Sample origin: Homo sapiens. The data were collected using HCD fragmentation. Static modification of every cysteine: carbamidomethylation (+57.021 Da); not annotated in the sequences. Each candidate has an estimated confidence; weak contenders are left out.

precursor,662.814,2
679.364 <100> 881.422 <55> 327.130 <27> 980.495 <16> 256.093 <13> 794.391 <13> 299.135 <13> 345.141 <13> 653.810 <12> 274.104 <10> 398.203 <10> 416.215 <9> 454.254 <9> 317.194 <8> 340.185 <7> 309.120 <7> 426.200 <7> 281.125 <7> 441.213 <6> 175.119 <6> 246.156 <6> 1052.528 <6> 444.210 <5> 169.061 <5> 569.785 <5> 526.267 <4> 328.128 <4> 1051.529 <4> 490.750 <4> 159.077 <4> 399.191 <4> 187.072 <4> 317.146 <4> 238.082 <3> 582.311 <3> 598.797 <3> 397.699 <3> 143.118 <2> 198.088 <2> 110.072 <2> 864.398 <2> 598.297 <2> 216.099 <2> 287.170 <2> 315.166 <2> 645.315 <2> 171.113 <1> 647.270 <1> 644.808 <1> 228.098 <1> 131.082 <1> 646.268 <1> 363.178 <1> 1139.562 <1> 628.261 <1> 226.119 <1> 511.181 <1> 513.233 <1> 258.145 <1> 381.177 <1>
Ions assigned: 175.119 is y1 +R, 246.156 is y2 +A, 317.194 is y3 +A, 454.254 is y4 +H, 582.311 is y5 +Q, 679.364 is y6 +P, 340.185 is y6²⁺, 794.391 is y7 +D, 397.699 is y7²⁺, 881.422 is y8 +S, 441.213 is y8²⁺, 980.495 is y9 +V, 490.750 is y9²⁺, 1051.529 is y10 +A, 526.267 is y10²⁺, 569.785 is y11²⁺ +S, 598.297 is y12²⁺ +G, 187.072 is b2 +EG, 274.104 is b3 +S, 345.141 is b4 +A, 444.210 is b5 +V, 646.268 is b7 +SD, 864.398 is y8-NH3, 169.061 is b2-H2O, 256.093 is b3-H2O, 327.130 is b4-H2O, 426.200 is b5-H2O, 513.233 is b6-H2O, 628.261 is b7-H2O, 159.077 is a2, 317.146 is a4, 416.215 is a5, 653.810 is p-H2O²⁺, 143.118 is AV-CO internal, 171.113 is AV internal, 198.088 is GSA-H2O internal, 216.099 is GSA internal, 226.119 is PQ internal, 258.145 is SAV internal, 315.166 is GSAV internal, 363.178 is PQH internal, 110.072 is imm H, 598.797 is y12²⁺ iso1
Sequence: EGSAVSDPQHAAR
Confidence in the match: high, 99%
Chemical formula: C53H85N19O21
Share of listed intensity explained: 86%
Species: Homo sapiens
Precursor neutral mass: 1323.613 Da
Residues whose order the peaks leave open: none